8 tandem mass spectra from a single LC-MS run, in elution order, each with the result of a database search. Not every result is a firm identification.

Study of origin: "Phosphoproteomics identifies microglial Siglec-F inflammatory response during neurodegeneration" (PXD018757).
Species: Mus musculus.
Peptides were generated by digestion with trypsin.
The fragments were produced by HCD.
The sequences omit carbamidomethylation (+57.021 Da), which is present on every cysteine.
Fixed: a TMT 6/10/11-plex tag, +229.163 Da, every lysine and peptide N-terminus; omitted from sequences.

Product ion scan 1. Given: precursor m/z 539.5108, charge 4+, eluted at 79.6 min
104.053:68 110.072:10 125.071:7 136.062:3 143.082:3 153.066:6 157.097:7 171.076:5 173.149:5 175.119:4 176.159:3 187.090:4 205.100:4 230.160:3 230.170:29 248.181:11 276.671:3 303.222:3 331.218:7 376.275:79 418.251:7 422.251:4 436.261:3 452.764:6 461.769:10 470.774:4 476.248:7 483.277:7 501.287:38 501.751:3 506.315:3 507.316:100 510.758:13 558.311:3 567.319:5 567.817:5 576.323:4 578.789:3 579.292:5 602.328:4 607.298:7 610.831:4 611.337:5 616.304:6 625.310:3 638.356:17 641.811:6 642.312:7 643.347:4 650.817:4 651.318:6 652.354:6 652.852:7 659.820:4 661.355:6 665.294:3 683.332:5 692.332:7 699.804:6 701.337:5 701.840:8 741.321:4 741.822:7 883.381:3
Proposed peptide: TST[Phospho]PVRS[Phospho]PGGSTMMK (fairly high); or TST[Phospho]PVRSPGGS[Phospho]TMMK (very low)
The doubt is over which residue is modified.
Theoretical neutral mass: 2154.0021 Da | Explained intensity: 61% | Protein match: Paralemmin-1 (Palm, Q9Z0P4) | Protein positions: 151-165
Peak identities, taking the likeliest candidate:
- 376.28: y1
- 507.32: y2
- 638.36: y3
- 331.22: b1
- 418.25: b2
- 476.25: b6++
- 665.29: b10++
- 501.29: b3-H3PO4
- 510.76: b7-H3PO4++
- 616.30: b10-H3PO4++
- 659.82: b11-H3PO4++
- 699.80: b11-H2O++
- 303.22: a1
- 104.05: imm. M
- 230.17: tag ion

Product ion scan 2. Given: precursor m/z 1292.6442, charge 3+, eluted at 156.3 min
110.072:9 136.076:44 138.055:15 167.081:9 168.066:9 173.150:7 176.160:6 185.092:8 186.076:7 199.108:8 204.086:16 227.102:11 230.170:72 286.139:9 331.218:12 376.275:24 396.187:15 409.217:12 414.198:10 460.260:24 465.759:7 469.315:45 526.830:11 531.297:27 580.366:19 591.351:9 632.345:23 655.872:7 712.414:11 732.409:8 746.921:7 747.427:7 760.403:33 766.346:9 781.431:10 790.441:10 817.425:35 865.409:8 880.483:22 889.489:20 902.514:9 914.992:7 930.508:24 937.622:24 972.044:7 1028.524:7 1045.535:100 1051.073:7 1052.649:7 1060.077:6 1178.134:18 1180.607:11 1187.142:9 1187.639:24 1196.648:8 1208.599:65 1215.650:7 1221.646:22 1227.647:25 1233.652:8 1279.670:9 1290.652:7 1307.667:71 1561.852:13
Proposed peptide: TEATQGLDYVPSAGTIS[Phospho]PTSS[Phospho]LEEDKGFK (low); or TEATQGLDYVPS[Phospho]AGTISPTSS[Phospho]LEEDKGFK (very low); or TEATQGLDYVPSAGT[Phospho]ISPTSS[Phospho]LEEDKGFK (very low); or TEATQGLDYVPSAGTIS[Phospho]PTS[Phospho]SLEEDKGFK (very low)
The doubt is over which residue is modified.
Protein match: Microtubule-associated protein 1A (Map1a, Q9QYR6) | Protein positions: 879-907
Peak identities, taking the likeliest candidate:
- 376.28: y1
- 580.37: y3
- 937.62: y4
- 469.32: y4++
- 1052.65: y5
- 526.83: y5++
- 591.35: y6++
- 655.87: y7++
- 712.41: y8++
- 331.22: b1
- 460.26: b2
- 531.30: b3
- 632.35: b4
- 760.40: b5
- 817.43: b6
- 930.51: b7
- 1045.54: b8
- 1208.60: b9
- 1307.67: b10
- 746.92: y9-H3PO4++
- 790.44: y10-H3PO4++
- 889.49: y12-H3PO4++
- 1290.65: b10-NH3
- 732.41: a5
- 902.51: a7
- 1180.61: a9
- 1279.67: a10
- 167.08: int PS-H2O
- 185.09: int PS
- 199.11: int PT
- 286.14: int GLD
- 414.20: int QGLD
- 136.08: imm. Y
- 230.17: tag ion
- 747.43: y9-H3PO4++ iso1

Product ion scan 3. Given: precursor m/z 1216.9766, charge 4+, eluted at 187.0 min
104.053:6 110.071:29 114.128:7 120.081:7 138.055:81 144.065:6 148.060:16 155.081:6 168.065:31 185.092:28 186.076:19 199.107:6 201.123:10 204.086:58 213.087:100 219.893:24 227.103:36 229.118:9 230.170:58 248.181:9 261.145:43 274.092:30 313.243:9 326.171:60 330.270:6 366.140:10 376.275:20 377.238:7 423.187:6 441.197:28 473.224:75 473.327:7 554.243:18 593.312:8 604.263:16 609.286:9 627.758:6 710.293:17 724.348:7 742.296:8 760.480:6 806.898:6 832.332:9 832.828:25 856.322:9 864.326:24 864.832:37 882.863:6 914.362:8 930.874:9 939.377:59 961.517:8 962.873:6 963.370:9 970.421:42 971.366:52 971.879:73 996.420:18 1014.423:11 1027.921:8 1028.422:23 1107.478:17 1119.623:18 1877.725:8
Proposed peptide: FSEMMDHM[Oxidation]GGDEDVDLPEVDGADDDS[Phospho]QDS[Phospho]DDEKMPDLE (fairly high)
Theoretical neutral mass: 4863.8512 Da | Explained intensity: 37% | Protein match: Prostaglandin E synthase 3 (Ptges3, Q9R0Q7) | Protein positions: 123-160
Peak identities:
- 148.06: y1
- 261.15: y2
- 473.22: y4
- 604.26: y5
- 961.52: y6
- 377.24: b1
- 593.31: b3
- 724.35: b4
- 970.42: b6
- 1107.48: b7
- 554.24: b7++
- 627.76: b8++
- 742.30: b11++
- 864.33: b13++
- 1027.92: b16++
- 326.17: int DLP
- 441.20: int PEVD
- 104.05: imm. M
- 110.07: imm. H
- 120.08: imm. F
- 230.17: tag ion
- 864.83: b13++ iso1

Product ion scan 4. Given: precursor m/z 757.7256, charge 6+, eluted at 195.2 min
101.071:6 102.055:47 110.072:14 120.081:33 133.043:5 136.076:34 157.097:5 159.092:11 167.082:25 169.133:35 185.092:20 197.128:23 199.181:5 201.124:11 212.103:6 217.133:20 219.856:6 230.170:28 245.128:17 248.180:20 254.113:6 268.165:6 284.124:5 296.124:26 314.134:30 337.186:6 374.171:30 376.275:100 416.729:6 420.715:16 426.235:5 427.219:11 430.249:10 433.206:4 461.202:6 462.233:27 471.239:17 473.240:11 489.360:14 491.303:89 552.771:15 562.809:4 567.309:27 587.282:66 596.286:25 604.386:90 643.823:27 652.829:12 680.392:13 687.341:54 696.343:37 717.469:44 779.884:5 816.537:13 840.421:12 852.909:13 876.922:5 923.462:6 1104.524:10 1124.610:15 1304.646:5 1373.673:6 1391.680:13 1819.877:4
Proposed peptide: AEHICTYSLSPSELPVASVEKDSPES[Phospho]PFEVIIDK (low); or AEHICTYSLSPSELPVASVEKDS[Phospho]PESPFEVIIDK (very low); or AEHICTYSLSPSELPVAS[Phospho]VEKDSPESPFEVIIDK (very low)
The doubt is over which residue is modified.
Protein match: Reticulon-3 (Rtn3, Q9ES97) | Protein positions: 208-241
Peak identities, taking the likeliest candidate:
- 376.28: y1
- 491.30: y2
- 604.39: y3
- 717.47: y4
- 816.54: y5
- 430.25: b2
- 567.31: b3
- 680.39: b4
- 840.42: b5
- 420.72: b5++
- 471.24: b6++
- 1104.52: b7
- 552.77: b7++
- 596.29: b8++
- 1304.65: b9
- 652.83: b9++
- 1391.68: b10
- 696.34: b10++
- 852.91: b13++
- 923.46: b6-H2O
- 462.23: b6-H2O++
- 587.28: b8-H2O++
- 643.82: b9-H2O++
- 1373.67: b10-H2O
- 687.34: b10-H2O++
- 157.10: int SP-CO
- 167.08: int SP-H2O
- 169.13: int PV-CO
- 185.09: int SP
- 197.13: int PV
- 201.12: int SL
- 217.13: int PF-CO
- 245.13: int PF
- 268.17: int PVA
- 296.12: int PSE-H2O
- 314.13: int PSE
- 374.17: int PFE
- 427.22: int PSEL
- 473.24: int PFEV
- 102.06: imm. E
- 110.07: imm. H
- 120.08: imm. F
- 133.04: imm. C(cam)
- 136.08: imm. Y
- 230.17: tag ion

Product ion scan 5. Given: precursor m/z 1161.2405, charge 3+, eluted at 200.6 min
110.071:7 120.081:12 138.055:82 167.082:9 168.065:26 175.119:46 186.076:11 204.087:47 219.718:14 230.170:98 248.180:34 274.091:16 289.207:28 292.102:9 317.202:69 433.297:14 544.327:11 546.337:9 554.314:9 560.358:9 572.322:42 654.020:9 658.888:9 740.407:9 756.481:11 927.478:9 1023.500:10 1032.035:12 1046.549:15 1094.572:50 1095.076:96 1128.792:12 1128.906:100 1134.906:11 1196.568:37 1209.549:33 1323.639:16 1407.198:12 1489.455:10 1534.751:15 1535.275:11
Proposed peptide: SPGTPAGEGSGS[Phospho]PPKWQIGEQEFEALMR (medium); or SPGTPAGEGS[Phospho]GSPPKWQIGEQEFEALMR (very low)
The doubt is over which residue is modified.
Protein match: Alpha-adducin (Add1, Q9QYC0) | Protein positions: 355-382
Peak identities, taking the likeliest candidate:
- 175.12: y1
- 1023.50: y8
- 1209.55: y10
- 1094.57: y16++
- 1534.75: y26++
- 317.20: b1
- 572.32: b4
- 740.41: b6
- 554.31: b4-H2O
- 1196.57: b12-H3PO4
- 289.21: a1
- 544.33: a4
- 120.08: imm. F
- 230.17: tag ion
- 1095.08: y16++ iso1

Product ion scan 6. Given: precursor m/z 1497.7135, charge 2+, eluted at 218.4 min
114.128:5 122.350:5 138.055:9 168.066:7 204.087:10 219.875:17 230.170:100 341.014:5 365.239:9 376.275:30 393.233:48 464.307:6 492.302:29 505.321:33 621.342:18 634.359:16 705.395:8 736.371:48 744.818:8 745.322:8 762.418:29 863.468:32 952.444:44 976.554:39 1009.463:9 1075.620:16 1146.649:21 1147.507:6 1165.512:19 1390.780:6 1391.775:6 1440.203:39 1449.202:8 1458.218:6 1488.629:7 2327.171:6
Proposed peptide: YVEDTDGSS[Phospho]PEDLMAVLTGAEEK (medium); or YVEDTDGS[Phospho]SPEDLMAVLTGAEEK (very low)
The doubt is over which residue is modified.
Protein match: Reticulon-3 (Rtn3, Q9ES97) | Protein positions: 589-611
Peak identities, taking the likeliest candidate:
- 376.28: y1
- 505.32: y2
- 634.36: y3
- 705.40: y4
- 762.42: y5
- 863.47: y6
- 976.55: y7
- 1075.62: y8
- 1146.65: y9
- 1390.78: y11
- 393.23: b1
- 492.30: b2
- 621.34: b3
- 736.37: b4
- 952.44: b6
- 1009.46: b7
- 1165.51: b9-H3PO4
- 365.24: a1
- 464.31: a2
- 230.17: tag ion
- 1391.78: y11 iso1

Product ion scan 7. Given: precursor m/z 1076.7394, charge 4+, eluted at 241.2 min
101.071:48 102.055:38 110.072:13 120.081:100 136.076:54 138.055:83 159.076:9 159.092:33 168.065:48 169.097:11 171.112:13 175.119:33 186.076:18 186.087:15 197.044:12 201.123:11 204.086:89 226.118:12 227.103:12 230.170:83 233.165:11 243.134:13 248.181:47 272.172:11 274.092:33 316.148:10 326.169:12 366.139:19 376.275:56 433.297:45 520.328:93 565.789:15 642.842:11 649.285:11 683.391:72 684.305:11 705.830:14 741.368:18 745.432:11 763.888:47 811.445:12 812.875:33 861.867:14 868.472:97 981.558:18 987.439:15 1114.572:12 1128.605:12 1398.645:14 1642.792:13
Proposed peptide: KEDS[Phospho]DDS[Phospho]LVDYGEGVNGQFNEDGSFIGQYSGK (fairly high)
Theoretical neutral mass: 4302.9128 Da | Explained intensity: 56% | Protein match: Neuronal cell adhesion molecule (Nrcam, Q810U4) | Protein positions: 1200-1231
Peak identities:
- 376.28: y1
- 433.30: y2
- 520.33: y3
- 683.39: y4
- 811.45: y5
- 868.47: y6
- 981.56: y7
- 1398.65: y24++
- 861.87: b10++
- 565.79: b6-H3PO4++
- 649.29: b7-H3PO4++
- 705.83: b8-H3PO4++
- 812.88: b10-H3PO4++
- 987.44: b13-H3PO4++
- 171.11: int IG
- 186.09: int GQ
- 101.07: imm. Q
- 102.06: imm. E
- 120.08: imm. F
- 136.08: imm. Y
- 230.17: tag ion

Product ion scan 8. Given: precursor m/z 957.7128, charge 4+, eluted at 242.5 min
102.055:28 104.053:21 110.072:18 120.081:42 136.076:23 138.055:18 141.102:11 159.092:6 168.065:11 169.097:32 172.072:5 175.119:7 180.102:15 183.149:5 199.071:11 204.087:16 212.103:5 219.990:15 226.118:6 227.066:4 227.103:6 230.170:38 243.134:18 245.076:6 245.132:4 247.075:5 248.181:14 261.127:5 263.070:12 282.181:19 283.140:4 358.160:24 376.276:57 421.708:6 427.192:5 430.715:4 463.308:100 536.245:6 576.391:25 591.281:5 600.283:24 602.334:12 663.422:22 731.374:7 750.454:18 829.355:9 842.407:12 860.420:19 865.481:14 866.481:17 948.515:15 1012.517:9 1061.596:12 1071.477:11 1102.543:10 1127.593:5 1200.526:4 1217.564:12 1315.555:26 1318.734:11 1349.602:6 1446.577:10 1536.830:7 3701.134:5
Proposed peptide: TTT[Phospho]SEELEDMLESGNPAIFASGIIM[Oxidation]DSSISK (very low); or TT[Phospho]TSEELEDMLESGNPAIFASGIIM[Oxidation]DSSISK (very low); or TTTS[Phospho]EELEDMLESGNPAIFASGIIM[Oxidation]DSSISK (very low); or T[Phospho]TTSEELEDMLESGNPAIFASGIIM[Oxidation]DSSISK (very low)
The doubt is over which residue is modified.
Protein match: Syntaxin-1A (Stx1a, O35526) | Protein positions: 159-189
Peak identities, taking the likeliest candidate:
- 376.28: y1
- 463.31: y2
- 576.39: y3
- 663.42: y4
- 750.45: y5
- 865.48: y6
- 1012.52: y7
- 829.36: b5
- 1071.48: b7
- 1200.53: b8
- 1315.56: b9
- 1446.58: b10
- 948.52: y7-CH4SO
- 1061.60: y8-CH4SO
- 1318.73: y11-CH4SO
- 602.33: b4-H3PO4
- 731.37: b5-H3PO4
- 860.42: b6-H3PO4
- 1102.54: b8-H3PO4
- 1217.56: b9-H3PO4
- 141.10: int PA-CO
- 169.10: int PA
- 172.07: int GN
- 212.10: int NP
- 227.07: int ED-H2O
- 243.13: int EL
- 245.08: int ED
- 245.13: int ML
- 247.08: int DM
- 261.13: int IM[Oxidation]
- 263.07: int M[Oxidation]D
- 282.18: int PAI
- 283.14: int NPA
- 358.16: int LED
- 102.06: imm. E
- 104.05: imm. M
- 120.08: imm. F
- 230.17: tag ion